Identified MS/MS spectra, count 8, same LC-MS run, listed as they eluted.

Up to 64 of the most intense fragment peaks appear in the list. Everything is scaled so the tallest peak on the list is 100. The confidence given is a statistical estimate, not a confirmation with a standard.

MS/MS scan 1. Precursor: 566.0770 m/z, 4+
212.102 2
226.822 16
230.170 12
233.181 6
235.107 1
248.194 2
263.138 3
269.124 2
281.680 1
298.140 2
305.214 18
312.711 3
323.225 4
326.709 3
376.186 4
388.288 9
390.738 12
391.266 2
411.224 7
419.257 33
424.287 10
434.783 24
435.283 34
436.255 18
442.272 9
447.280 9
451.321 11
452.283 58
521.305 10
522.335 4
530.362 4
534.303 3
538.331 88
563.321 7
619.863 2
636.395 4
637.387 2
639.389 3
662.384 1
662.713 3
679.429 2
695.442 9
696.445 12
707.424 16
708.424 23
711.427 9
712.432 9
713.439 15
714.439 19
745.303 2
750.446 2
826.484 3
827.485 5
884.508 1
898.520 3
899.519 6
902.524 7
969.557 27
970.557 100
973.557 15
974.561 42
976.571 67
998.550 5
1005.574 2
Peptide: [TMTpro]-HPLQLYSLGTPNGQK[TMTpro]
Assignment confidence: 90%
Competing matches: none in contention
What each peak is: 281.680 (y2-NH3++), 305.214 (tag ion), 326.709 (b3++), 390.738 (b4++), 442.272 (b1+), 447.280 (b5++), 451.321 (y1+), 563.321 (b7-H2O++), 619.863 (b8-H2O++), 636.395 (y3+), 750.446 (y4+), 1005.574 (y7+)

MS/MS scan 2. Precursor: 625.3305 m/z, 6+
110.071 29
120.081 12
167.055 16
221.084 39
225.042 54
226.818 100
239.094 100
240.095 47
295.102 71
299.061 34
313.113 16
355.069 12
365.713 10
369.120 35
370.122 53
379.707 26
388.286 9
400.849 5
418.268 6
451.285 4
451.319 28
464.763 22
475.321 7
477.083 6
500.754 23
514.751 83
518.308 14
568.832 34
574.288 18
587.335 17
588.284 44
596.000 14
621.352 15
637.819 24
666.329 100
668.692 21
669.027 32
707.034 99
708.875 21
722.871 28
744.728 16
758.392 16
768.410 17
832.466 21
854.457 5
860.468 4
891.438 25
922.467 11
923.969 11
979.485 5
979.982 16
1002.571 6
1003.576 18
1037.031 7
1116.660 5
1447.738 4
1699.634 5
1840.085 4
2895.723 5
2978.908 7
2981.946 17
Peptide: [TMTpro]-GLADDDHFVGLAIDEDRQPELTAERVEK[TMTpro]
Assignment confidence: 99%
Competing matches: none in contention
What each peak is: 110.071 (imm. H), 120.081 (imm. F), 418.268 (y4++), 451.319 (y1+), 475.321 (b2+), 514.751 (b7++), 518.308 (y6++), 568.832 (y7++), 587.335 (y12+++), 588.284 (b8++), 637.819 (b9++), 666.329 (b10++), 668.692 (y14+++), 669.027 (y14+++ isotope), 707.034 (y15+++), 722.871 (b11++), 744.728 (y16+++), 758.392 (b12++), 768.410 (y17+++), 891.438 (b6+)

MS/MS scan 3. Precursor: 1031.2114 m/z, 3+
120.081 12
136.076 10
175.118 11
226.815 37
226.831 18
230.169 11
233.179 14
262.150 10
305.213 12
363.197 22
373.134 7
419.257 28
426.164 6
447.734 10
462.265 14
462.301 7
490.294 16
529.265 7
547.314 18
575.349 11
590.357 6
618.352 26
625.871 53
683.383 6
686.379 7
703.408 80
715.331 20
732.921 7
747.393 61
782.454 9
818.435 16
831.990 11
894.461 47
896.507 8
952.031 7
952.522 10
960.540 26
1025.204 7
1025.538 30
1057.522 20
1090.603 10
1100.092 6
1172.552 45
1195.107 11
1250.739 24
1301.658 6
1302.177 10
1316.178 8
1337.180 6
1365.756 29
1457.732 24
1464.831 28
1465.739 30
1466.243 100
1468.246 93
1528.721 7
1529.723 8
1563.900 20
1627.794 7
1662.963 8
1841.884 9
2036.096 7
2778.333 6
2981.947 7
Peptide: [TMTpro]-NAGAEFYDQEVVVDK[TMTpro]DQLVTSR
Assignment confidence: 99%
Competing matches: none in contention
What each peak is: 120.081 (imm. F), 136.076 (imm. Y), 175.118 (y1+), 262.150 (y2+), 305.213 (tag ion), 363.197 (y3+), 373.134 (int. DQE), 419.257 (b1+), 426.164 (int. FYD), 462.265 (y4+), 462.301 (a2+), 490.294 (b2+), 547.314 (b3+), 575.349 (y5+), 590.357 (a4+), 618.352 (b4+), 625.871 (y8++), 683.383 (y9++), 686.379 (y6-NH3+), 703.408 (y6+), 732.921 (y10++), 747.393 (b5+), 782.454 (y11++), 818.435 (y7+), 831.990 (y12++), 894.461 (b6+), 896.507 (y13++), 952.031 (y14-NH3++), 960.540 (y14++), 1025.204 (precursor-H2O+++), 1025.538 (precursor-NH3+++), 1057.522 (b7+), 1172.552 (b8+), 1195.107 (b16++), 1250.739 (y8+), 1301.658 (y20++), 1337.180 (y21++), 1365.756 (y9+), 1464.831 (y10+), 1528.721 (b11+), 1529.723 (b11+ isotope), 1563.900 (y11+), 1627.794 (b12+), 1662.963 (y12+), 1841.884 (b14+)

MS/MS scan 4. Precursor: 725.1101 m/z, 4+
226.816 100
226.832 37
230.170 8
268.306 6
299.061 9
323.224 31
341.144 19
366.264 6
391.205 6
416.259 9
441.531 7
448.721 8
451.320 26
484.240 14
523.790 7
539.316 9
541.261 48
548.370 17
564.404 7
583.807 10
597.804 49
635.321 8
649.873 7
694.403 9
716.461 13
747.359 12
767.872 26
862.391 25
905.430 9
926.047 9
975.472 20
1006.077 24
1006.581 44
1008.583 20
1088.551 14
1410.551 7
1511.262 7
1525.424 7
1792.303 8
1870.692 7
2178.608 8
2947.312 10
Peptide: [TMTpro]-AHHMDANLPQDFQILDSEDQLR
Assignment confidence: 99%
Competing matches: none in contention
What each peak is: 341.144 (int. PQD), 391.205 (b4++), 416.259 (y3+), 448.721 (b5++), 484.240 (b6++), 541.261 (b7++), 597.804 (b8++), 747.359 (y6+), 767.872 (b11++), 862.391 (y7+), 905.430 (b13++), 975.472 (y8+), 1088.551 (y9+)

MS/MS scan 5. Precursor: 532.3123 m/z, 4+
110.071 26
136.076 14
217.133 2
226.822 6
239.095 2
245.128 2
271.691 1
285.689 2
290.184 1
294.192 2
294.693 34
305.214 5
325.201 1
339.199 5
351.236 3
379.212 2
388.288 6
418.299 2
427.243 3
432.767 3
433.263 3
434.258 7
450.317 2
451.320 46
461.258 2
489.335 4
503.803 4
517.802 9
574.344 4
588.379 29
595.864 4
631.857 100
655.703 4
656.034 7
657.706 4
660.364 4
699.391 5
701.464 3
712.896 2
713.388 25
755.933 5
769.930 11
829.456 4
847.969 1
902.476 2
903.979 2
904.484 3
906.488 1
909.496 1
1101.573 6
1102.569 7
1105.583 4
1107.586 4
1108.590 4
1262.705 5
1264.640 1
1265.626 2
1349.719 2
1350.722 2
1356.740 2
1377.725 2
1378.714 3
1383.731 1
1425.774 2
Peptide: [TMTpro]-ESRPFILDYLHK[TMTpro]
Assignment confidence: 99%
Competing matches: none in contention
What each peak is: 110.071 (imm. H), 136.076 (imm. Y), 217.133 (int. PF-CO), 245.128 (int. PF), 294.693 (y2++), 305.214 (tag ion), 339.199 (b3++), 351.236 (y3++), 379.212 (b4-NH3++), 432.767 (y4++), 434.258 (b1+), 451.320 (y1+), 461.258 (b5++), 517.802 (b6++), 574.344 (b7++), 588.379 (y2+), 631.857 (b8++), 660.364 (b3-NH3+), 701.464 (y3+), 713.388 (b9++), 769.930 (b10++), 829.456 (b11-H2O++), 904.484 (b5-NH3+), 1262.705 (b8+), 1425.774 (b9+)

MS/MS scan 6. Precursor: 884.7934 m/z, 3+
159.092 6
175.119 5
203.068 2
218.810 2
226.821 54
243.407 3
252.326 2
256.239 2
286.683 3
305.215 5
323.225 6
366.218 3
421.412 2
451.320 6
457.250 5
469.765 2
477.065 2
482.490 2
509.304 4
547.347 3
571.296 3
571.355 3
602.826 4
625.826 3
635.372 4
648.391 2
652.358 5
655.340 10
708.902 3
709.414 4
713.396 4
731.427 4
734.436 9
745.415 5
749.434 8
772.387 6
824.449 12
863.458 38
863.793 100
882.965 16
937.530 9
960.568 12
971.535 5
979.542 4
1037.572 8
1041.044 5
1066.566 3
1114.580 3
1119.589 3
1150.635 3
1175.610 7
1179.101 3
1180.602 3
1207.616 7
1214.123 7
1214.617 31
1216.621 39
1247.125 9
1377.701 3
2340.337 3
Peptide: [TMTpro]-GFSIDLWAM[Oxidation]PVQRPYNPNAR
Assignment confidence: 90%
Competing matches: none in contention
What each peak is: 159.092 (imm. W), 175.119 (y1+), 305.215 (tag ion), 457.250 (y4+), 509.304 (b2+), 571.296 (y5+), 709.414 (b4+), 824.449 (b5+), 863.458 (precursor-CH4SO+++), 863.793 (precursor-CH4SO+++ isotope), 937.530 (b6+)

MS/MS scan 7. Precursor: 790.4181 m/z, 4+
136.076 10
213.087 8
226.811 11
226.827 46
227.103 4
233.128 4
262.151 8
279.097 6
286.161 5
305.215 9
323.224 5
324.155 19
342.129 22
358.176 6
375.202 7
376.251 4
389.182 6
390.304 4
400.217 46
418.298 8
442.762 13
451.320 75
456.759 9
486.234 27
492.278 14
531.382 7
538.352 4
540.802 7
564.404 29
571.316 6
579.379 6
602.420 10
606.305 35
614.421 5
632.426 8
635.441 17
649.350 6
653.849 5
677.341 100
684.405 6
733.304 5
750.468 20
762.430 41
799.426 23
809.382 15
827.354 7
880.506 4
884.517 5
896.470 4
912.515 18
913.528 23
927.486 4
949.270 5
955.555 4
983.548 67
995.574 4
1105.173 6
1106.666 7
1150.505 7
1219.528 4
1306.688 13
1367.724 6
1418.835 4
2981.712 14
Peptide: [TMTpro]-HELDIAPPEPPYQPDEIYDALK[TMTpro]
Assignment confidence: 99%
Competing matches: none in contention
What each peak is: 136.076 (imm. Y), 213.087 (int. PD), 227.103 (int. PE), 279.097 (int. YD), 286.161 (b2++), 305.215 (tag ion), 324.155 (int. PPE), 342.129 (int. PDE), 358.176 (int. PPY), 389.182 (int. PYQ), 400.217 (b4++), 451.320 (y1+), 456.759 (b5++), 486.234 (int. PPYQ), 492.278 (b6++), 540.802 (b7++), 564.404 (y2+), 571.316 (b2+), 635.441 (y3+), 653.849 (b9++), 684.405 (b3+), 733.304 (int. PDEIYD), 750.468 (y4+), 799.426 (b4+), 884.517 (a5+), 896.470 (b13++), 912.515 (b5+), 913.528 (y5+), 955.555 (a6+), 983.548 (b6+), 1306.688 (b9+)

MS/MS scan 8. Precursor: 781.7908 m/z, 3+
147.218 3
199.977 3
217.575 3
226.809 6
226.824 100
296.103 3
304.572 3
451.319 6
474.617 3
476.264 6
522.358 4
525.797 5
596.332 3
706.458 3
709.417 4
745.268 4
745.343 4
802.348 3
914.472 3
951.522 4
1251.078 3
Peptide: [TMTpro]-YQIQNVVLDTVMLAK[TMTpro]
Assignment confidence: 90%
Competing matches: none in contention
What each peak is: 451.319 (y1+), 522.358 (y2+), 596.332 (b2+), 709.417 (b3+), 951.522 (b5+)

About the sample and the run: Peptides were produced with trypsin as the protease. Instrument: Orbitrap Fusion Lumos.